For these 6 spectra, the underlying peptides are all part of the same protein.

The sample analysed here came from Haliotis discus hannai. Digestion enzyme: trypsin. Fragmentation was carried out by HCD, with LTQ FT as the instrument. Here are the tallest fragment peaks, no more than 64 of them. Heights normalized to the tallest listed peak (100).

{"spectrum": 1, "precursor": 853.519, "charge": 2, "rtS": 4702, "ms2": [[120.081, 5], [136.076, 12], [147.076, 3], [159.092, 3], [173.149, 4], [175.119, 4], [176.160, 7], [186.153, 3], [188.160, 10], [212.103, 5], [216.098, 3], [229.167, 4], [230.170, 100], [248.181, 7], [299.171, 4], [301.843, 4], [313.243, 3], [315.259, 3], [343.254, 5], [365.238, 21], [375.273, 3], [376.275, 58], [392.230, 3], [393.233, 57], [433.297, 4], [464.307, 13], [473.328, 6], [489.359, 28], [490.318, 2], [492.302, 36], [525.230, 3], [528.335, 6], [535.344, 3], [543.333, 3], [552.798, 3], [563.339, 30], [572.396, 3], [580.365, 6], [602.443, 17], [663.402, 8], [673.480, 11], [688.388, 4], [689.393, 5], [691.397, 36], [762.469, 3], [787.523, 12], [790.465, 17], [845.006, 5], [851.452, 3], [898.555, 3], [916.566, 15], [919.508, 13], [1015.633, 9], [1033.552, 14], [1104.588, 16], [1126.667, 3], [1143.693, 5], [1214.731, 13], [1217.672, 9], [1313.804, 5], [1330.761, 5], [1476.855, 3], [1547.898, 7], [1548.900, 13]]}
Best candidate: (+229.16)-YVAQVENALLK(+229.16), probability 99%
Annotation: 136.076 (imm. Y); 230.170 (whole tag); 299.171 (int. VAQ); 365.238 (a1+); 376.275 (y1+); 393.233 (b1+); 464.307 (a2+); 489.359 (y2+); 492.302 (b2+); 535.344 (a3+); 563.339 (b3+); 602.443 (y3+); 663.402 (a4+); 673.480 (y4+); 691.397 (b4+); 762.469 (a5+); 787.523 (y5+); 790.465 (b5+); 845.006 (p-NH3++); 898.555 (y6-H2O+); 916.566 (y6+); 919.508 (b6+); 1015.633 (y7+); 1033.552 (b7+); 1104.588 (b8+); 1126.667 (y8-NH3+); 1143.693 (y8+); 1214.731 (y9+); 1217.672 (b9+); 1313.804 (y10+); 1330.761 (b10+)

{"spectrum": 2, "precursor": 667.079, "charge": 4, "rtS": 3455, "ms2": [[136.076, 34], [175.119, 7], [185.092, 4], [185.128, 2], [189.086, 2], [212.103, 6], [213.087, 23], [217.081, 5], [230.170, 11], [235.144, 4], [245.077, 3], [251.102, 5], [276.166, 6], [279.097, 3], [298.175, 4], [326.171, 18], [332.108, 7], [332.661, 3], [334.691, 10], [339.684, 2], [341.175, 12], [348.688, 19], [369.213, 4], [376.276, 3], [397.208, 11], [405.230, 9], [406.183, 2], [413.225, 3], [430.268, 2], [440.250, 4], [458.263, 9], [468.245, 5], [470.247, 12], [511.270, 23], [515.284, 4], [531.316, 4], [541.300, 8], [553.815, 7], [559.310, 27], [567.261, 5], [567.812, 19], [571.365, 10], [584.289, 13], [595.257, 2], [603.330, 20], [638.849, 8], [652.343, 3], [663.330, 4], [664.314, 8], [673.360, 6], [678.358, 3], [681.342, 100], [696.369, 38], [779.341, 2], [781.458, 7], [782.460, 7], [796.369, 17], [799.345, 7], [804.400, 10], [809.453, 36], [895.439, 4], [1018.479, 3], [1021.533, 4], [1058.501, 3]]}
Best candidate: (+229.16)-PMTHLPDLAASEDYVDPNGHTR, probability 99%
Annotation: 136.076 (imm. Y); 175.119 (y1+); 185.092 (int. PD-CO); 185.128 (int. LA); 189.086 (int. SE-CO); 212.103 (int. PN); 213.087 (int. PD); 217.081 (int. SE); 230.170 (whole tag); 245.077 (int. ED); 251.102 (int. DY-CO); 276.166 (y2+); 279.097 (int. DY); 326.171 (int. LPD); 332.108 (int. SED); 332.661 (y6-NH3++); 339.684 (b4-H2O++); 341.175 (y6++); 348.688 (b4++); 397.208 (int. PDLA); 405.230 (b5++); 406.183 (int. PNGH); 413.225 (y3+); 430.268 (a2+); 440.250 (b2-H2O+); 458.263 (b2+); 468.245 (int. PDLAA); 470.247 (y4+); 511.270 (b7++); 531.316 (a3+); 541.300 (b3-H2O+); 559.310 (b3+); 567.261 (y5-NH3+); 567.812 (b8++); 584.289 (y5+); 603.330 (b9++); 638.849 (b10++); 663.330 (y6-H2O+); 664.314 (y6-NH3+); 673.360 (b11-H2O++); 678.358 (b4-H2O+); 681.342 (y6+); 696.369 (b4+); 779.341 (y7-NH3+); 781.458 (a5+); 782.460 (a5+ isotope); 796.369 (y7+); 804.400 (b13++); 809.453 (b5+); 895.439 (y8+); 1021.533 (b7+); 1058.501 (y9+)

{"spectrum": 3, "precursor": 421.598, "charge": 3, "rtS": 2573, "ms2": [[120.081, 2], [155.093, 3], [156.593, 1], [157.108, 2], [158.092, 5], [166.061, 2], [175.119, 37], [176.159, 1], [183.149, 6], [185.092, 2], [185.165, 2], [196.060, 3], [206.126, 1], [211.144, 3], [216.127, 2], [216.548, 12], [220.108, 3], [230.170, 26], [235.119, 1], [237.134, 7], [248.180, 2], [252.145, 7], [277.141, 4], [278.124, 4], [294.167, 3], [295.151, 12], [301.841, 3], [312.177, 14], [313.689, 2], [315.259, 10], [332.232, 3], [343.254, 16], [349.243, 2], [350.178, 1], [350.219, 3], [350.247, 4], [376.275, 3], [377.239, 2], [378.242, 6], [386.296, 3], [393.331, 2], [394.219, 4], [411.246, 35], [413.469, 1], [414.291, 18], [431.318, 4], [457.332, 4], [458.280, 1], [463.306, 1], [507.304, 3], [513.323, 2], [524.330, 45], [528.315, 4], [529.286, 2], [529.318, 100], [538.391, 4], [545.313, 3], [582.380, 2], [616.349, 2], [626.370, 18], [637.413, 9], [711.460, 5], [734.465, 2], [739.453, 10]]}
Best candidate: (+229.16)-LADPLIVHR, probability 99%
Annotation: 156.593 (y2++); 157.108 (y1-H2O+); 158.092 (y1-NH3+); 175.119 (y1+); 183.149 (int. PL-CO); 206.126 (y3++); 211.144 (int. PL); 230.170 (whole tag); 237.134 (int. VH); 294.167 (y2-H2O+); 295.151 (y2-NH3+); 312.177 (y2+); 315.259 (a1+); 343.254 (b1+); 350.219 (int. IVH); 386.296 (a2+); 394.219 (y3-NH3+); 411.246 (y3+); 414.291 (b2+); 507.304 (y4-NH3+); 524.330 (y4+); 529.318 (b3+); 626.370 (b4+); 637.413 (y5+); 711.460 (a5+); 734.465 (y6+); 739.453 (b5+)

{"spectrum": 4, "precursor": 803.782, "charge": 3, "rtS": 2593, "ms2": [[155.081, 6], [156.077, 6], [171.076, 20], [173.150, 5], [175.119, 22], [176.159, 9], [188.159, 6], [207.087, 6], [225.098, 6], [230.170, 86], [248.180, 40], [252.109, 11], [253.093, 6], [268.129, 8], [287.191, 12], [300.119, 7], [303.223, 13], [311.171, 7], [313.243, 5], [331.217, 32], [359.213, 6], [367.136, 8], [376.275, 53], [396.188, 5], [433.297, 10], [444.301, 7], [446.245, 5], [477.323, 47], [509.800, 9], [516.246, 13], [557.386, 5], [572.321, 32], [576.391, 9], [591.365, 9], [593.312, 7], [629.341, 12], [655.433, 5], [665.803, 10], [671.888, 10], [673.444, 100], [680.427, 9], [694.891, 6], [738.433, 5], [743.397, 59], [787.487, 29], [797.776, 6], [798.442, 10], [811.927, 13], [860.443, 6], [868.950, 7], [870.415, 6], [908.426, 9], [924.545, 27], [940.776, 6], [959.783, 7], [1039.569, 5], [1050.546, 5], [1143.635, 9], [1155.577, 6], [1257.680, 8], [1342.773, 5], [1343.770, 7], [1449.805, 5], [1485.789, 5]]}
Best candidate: (+229.16)-TPLRPFSDNIN(+0.98)HNPVTK(+229.16), probability 98%
Annotation: 225.098 (int. N(+0.98)H-CO); 230.170 (whole tag); 252.109 (int. HN); 253.093 (int. N(+0.98)H); 303.223 (a1+); 311.171 (int. NPV); 331.217 (b1+); 367.136 (int. N(+0.98)HN); 376.275 (y1+); 477.323 (y2+); 572.321 (b8++); 576.391 (y3+); 629.341 (b9++); 655.433 (y4-H2O+); 673.444 (y4+); 680.427 (b4-NH3+); 743.397 (b11++); 787.487 (y5+); 797.776 (p-H2O+++); 811.927 (b12++); 860.443 (b13-NH3++); 868.950 (b13++); 924.545 (y6+); 1039.569 (y7+); 1143.635 (b8+); 1257.680 (b9+); 1485.789 (b11+)

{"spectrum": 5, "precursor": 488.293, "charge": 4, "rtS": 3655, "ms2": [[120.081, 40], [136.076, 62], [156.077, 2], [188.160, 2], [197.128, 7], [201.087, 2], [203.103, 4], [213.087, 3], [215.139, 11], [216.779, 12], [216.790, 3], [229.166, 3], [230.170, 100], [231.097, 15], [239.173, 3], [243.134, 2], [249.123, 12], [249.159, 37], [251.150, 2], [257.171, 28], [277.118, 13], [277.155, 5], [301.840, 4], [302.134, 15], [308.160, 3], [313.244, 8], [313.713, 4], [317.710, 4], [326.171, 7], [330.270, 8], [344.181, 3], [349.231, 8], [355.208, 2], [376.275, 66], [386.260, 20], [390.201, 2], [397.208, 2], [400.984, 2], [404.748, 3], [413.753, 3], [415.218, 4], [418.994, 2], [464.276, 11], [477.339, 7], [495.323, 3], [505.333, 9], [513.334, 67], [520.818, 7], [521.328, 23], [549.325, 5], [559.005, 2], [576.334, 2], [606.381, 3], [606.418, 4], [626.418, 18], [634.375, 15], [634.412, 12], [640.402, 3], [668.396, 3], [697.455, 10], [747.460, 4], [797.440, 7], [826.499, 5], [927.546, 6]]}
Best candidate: LYK(+229.16)FEITEALHK(+229.16), probability 99%
Annotation: 120.081 (imm. F); 136.076 (imm. Y); 197.128 (int. IT-H2O); 201.087 (int. EA); 203.103 (int. TE-CO); 213.087 (int. TE-H2O); 215.139 (int. IT); 230.170 (whole tag); 231.097 (int. TE); 243.134 (int. EI); 249.123 (int. FE-CO); 249.159 (a2+); 251.150 (int. LH); 257.171 (y2++); 277.118 (int. FE); 277.155 (b2+); 302.134 (int. TEA); 313.713 (y3++); 317.710 (b3++); 326.171 (int. EIT-H2O); 344.181 (int. EIT); 349.231 (y4++); 376.275 (y1+); 390.201 (int. FEI); 404.748 (y5-H2O++); 413.753 (y5++); 415.218 (int. ITEA); 464.276 (y6++); 477.339 (int. K(+229.16)F-CO); 495.323 (y2-H2O+); 505.333 (int. K(+229.16)F); 513.334 (y2+); 520.818 (y7++); 521.328 (int. YK(+229.16)); 576.334 (y8-H2O++); 606.418 (a3+); 626.418 (y3+); 634.375 (int. K(+229.16)FE); 634.412 (b3+); 668.396 (int. YK(+229.16)F); 697.455 (y4+); 747.460 (int. K(+229.16)FEI); 797.440 (int. YK(+229.16)FE); 826.499 (y5+); 927.546 (y6+)

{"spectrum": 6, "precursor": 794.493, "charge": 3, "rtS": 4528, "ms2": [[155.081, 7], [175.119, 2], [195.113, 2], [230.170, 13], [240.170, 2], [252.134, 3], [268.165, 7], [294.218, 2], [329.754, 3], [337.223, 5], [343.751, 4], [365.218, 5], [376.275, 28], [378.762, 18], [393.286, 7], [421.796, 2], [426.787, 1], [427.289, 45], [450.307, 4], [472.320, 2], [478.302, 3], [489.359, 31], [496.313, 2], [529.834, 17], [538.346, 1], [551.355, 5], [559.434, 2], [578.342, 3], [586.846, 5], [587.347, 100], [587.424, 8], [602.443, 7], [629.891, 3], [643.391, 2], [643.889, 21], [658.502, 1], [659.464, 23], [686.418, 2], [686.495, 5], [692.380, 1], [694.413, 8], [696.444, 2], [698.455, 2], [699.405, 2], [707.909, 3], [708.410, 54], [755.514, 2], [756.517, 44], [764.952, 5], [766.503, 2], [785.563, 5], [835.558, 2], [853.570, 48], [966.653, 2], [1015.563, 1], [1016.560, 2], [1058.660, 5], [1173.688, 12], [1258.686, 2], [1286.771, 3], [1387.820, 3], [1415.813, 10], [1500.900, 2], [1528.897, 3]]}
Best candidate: (+229.16)-K(+229.16)VVGTDDIELPPGILK(+229.16), probability 99%
Annotation: 155.081 (int. PG); 195.113 (int. PP); 230.170 (whole tag); 252.134 (int. PPG); 268.165 (int. PGI); 294.218 (b1++); 343.751 (b2++); 365.218 (int. LPPG); 376.275 (y1+); 378.762 (y5++); 393.286 (b3++); 421.796 (b4++); 427.289 (y6++); 472.320 (b5++); 478.302 (int. PPGIL); 489.359 (y2+); 529.834 (b6++); 559.434 (a1+); 578.342 (b7-H2O++); 587.347 (b7++); 587.424 (b1+); 602.443 (y3+); 643.889 (b8++); 658.502 (a2+); 659.464 (y4+); 686.495 (b2+); 699.405 (b9-H2O++); 708.410 (b9++); 756.517 (y5+); 764.952 (b10++); 785.563 (b3+); 853.570 (y6+); 966.653 (y7+); 1058.660 (b6+); 1173.688 (b7+); 1286.771 (b8+); 1387.820 (a9+); 1415.813 (b9+); 1500.900 (a10+); 1528.897 (b10+)

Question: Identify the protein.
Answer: Hemocyanin type 1 (A0A7R6RYX0).